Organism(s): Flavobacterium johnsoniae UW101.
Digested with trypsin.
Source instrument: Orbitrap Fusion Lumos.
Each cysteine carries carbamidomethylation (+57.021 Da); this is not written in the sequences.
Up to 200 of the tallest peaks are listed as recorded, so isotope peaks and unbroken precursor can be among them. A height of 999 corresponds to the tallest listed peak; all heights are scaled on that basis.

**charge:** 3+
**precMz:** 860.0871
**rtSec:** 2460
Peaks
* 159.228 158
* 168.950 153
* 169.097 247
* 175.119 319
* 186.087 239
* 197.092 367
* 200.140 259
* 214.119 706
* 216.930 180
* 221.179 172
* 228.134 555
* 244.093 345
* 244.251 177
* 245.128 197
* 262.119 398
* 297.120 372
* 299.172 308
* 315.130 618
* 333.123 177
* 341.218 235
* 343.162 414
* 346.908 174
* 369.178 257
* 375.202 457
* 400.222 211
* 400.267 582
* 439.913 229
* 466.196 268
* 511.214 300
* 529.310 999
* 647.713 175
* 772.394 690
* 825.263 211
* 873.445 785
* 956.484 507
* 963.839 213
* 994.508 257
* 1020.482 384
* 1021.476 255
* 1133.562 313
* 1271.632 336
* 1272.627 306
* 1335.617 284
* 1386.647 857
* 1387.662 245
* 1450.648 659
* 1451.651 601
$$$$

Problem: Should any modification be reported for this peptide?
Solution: Yes, report oxidation on M15.

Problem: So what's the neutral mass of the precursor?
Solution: In daltons, 2577.239, from (m/z − 1.00728) × 3.

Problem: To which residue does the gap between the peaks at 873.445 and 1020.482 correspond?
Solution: Measured gap 147.037 versus residue mass 147.035: a match to methionine (M) with oxidation.

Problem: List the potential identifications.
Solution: VNEANLIFNIDSDLM(+15.99)TGADEPKR (prob. 99%)

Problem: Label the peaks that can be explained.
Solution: y4 529.310, y13-CH4SO 1386.647, y8 873.445, b2 214.119, y7 772.394, y13 1450.648, int NEA 315.130, y13+i 1451.651, y3 400.267, int NL 228.134, y9-CH4SO 956.484, int IFN 375.202, b3 343.162, int FN 262.119, y9 1020.482, int NEA-H2O 297.120, b2-NH3 197.092, int NE 244.093, y1 175.119, y10 1133.562, int ANL 299.172, b5-NH3 511.214, y12 1335.617, int NL-CO 200.140, y13-CH4SO+i 1387.662, int AN 186.087, int NLI 341.218

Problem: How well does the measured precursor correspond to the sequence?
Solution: That is an error of +0.5 ppm, since the calculated m/z is 860.0866.

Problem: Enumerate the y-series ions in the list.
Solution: y1, y3, y4, y7, y8, y9, y10, y12 and y13.

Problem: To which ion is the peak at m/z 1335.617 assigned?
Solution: The identity of the m/z 1335.617 peak is y12: the last 12 residues (SDLMTGADEPKR), charge 1+.

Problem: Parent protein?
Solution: Hypothetical lipoprotein (Fjoh_0823, A5FLQ8), residues 377 to 399.